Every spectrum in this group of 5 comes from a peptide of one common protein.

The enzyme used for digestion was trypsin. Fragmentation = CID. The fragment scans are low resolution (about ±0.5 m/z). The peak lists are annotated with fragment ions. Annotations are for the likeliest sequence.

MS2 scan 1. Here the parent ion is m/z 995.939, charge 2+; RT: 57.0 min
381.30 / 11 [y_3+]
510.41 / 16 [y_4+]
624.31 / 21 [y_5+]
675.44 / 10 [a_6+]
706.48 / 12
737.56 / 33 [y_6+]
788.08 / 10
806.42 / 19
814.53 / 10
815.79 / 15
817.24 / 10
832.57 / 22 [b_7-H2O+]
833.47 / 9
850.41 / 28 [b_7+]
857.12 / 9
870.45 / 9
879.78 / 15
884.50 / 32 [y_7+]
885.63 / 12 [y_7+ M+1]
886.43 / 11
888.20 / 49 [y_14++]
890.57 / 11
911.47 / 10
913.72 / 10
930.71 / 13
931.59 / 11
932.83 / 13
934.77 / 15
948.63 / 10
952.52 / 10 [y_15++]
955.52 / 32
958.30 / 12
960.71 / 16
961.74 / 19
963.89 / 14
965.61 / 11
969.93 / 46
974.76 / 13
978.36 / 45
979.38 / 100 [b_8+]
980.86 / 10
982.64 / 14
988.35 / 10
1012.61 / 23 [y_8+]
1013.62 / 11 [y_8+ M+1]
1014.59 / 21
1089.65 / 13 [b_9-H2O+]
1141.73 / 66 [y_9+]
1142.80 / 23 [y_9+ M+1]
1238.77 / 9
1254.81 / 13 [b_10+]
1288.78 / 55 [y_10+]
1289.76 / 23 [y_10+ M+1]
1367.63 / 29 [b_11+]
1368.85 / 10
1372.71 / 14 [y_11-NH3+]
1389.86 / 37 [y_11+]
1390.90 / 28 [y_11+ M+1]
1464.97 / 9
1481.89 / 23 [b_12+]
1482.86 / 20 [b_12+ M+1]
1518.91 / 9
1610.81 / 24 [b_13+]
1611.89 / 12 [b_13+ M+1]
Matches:
1) SEQEQTFEQM(ox)LNESFK 0.99

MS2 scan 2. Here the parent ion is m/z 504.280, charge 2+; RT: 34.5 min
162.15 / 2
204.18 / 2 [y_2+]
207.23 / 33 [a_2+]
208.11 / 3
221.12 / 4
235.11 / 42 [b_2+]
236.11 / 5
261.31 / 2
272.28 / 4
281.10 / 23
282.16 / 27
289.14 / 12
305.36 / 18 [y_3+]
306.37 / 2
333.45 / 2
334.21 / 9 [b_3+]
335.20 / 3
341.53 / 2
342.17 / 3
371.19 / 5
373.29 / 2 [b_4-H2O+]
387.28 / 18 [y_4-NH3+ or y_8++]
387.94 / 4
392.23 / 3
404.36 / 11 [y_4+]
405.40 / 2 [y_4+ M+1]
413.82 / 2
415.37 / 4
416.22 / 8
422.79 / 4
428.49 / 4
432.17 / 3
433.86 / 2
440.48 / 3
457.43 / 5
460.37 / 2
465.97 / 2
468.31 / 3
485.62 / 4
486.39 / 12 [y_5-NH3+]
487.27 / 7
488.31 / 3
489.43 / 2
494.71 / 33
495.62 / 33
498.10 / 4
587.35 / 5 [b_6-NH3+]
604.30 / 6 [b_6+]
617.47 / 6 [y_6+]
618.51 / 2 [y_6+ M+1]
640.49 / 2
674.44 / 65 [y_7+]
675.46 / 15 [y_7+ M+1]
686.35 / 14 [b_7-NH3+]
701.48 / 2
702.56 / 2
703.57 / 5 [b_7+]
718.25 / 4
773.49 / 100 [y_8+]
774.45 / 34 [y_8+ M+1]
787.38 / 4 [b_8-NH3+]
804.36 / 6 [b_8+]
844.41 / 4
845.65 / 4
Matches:
1) YAVGNVVTGK 0.99

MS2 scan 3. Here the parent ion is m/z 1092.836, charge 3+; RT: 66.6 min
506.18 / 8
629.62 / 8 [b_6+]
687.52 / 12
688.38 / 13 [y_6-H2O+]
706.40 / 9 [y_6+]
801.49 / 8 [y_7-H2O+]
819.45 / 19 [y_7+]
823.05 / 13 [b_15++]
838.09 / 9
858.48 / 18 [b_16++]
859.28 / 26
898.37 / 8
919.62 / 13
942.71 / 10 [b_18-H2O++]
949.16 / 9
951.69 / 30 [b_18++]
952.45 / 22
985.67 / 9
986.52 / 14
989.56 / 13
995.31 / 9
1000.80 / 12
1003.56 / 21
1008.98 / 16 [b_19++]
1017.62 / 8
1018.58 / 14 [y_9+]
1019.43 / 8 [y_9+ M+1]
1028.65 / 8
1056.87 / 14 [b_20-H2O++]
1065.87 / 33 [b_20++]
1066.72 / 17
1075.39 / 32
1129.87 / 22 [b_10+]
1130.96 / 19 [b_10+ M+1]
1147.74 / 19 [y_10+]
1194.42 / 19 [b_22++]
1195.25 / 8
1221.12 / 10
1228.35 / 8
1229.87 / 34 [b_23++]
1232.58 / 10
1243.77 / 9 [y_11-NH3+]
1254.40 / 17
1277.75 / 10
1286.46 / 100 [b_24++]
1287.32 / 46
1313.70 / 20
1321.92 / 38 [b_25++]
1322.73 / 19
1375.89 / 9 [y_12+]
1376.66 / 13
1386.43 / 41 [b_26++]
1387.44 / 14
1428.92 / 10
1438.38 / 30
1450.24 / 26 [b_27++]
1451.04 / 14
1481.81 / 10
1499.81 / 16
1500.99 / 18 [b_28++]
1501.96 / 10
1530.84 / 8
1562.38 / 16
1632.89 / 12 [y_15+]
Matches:
1) AM(ox)LAPEKKEDDGEDVASVDIEQAIAEQTEE 0.99

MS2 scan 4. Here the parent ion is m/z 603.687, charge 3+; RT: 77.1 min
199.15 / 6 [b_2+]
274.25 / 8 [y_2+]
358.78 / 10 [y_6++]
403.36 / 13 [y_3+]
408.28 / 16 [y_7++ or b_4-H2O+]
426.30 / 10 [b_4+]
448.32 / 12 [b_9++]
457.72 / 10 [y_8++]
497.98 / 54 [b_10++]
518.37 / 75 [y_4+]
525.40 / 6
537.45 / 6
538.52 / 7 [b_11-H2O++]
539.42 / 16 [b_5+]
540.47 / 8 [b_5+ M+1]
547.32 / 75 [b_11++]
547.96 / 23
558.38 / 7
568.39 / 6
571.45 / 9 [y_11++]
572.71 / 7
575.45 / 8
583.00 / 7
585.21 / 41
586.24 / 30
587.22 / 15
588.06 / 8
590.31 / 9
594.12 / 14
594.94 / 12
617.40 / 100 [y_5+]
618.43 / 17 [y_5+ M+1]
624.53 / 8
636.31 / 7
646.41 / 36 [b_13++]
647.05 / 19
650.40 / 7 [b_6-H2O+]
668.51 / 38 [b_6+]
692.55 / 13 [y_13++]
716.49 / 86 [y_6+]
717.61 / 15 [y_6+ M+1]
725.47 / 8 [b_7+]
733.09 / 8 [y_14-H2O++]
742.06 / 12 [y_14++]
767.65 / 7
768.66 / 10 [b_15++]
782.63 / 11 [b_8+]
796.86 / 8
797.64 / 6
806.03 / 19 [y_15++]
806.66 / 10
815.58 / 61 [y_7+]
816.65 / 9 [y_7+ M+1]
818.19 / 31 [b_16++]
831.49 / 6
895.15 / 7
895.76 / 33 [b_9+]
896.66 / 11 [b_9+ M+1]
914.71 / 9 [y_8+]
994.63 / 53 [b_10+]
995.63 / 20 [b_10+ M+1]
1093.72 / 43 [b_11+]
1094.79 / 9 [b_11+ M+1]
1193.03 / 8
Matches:
1) VVQVLEGGLVVVVDEVR 0.99

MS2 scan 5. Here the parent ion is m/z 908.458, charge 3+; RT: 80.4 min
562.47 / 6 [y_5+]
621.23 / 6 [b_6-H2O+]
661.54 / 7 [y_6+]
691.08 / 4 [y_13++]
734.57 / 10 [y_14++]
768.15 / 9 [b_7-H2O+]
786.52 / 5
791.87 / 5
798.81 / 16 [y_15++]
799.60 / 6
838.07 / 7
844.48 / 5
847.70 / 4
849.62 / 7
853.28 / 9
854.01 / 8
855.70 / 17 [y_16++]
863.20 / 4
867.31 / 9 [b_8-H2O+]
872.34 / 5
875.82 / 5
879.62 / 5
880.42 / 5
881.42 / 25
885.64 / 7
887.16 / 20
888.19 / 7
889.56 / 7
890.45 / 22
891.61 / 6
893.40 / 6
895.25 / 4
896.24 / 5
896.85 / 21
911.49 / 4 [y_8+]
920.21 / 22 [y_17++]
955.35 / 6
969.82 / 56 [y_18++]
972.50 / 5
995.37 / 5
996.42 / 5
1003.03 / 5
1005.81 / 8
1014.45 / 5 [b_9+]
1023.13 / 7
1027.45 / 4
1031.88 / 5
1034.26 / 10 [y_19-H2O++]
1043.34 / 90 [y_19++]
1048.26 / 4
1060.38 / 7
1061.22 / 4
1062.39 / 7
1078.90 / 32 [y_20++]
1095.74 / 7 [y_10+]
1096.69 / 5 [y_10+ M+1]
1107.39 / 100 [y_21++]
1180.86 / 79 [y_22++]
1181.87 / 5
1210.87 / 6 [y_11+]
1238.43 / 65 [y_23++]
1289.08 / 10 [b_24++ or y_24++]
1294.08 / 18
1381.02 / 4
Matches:
1) M(ox)TDFGAFVELESGIDALLHVSQISK 0.99

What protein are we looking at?
Small subunit ribosomal protein S1 (SAMN02745229_03722, A0A1M6EGE7, Butyrivibrio fibrisolvens).

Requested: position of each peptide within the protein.
SEQEQTFEQMLNESFK (2-17), VVQVLEGGLVVVVDEVR (116-132), YAVGNVVTGK (276-285), MTDFGAFVELESGIDALLHVSQISK (289-313), AMLAPEKKEDDGEDVASVDIEQAIAEQTEE (349-378).

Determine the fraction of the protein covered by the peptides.
98/378 residues (26%).